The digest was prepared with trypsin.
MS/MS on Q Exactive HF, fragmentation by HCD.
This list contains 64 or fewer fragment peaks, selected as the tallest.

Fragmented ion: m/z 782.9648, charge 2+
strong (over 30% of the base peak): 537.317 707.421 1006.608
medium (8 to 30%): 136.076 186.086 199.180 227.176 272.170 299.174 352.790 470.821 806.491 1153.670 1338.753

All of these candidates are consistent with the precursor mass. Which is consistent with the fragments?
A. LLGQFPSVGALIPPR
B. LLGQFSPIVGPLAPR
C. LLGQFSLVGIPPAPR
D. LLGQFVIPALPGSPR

Answer: C (LLGQFSLVGIPPAPR). Matched b and y ions by option: 5 for A, 5 for B, 8 for C and 5 for D.

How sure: almost certain
Peak assignments: y2+ (272.170) | y5+ (537.317) | y7+ (707.421) | y8+ (806.491) | y10+ (1006.608) | y11+ (1153.670) | y13+ (1338.753) | b2+ (227.176) | a2+ (199.180) | int(GQ) (186.086) | int(LGQ) (299.174)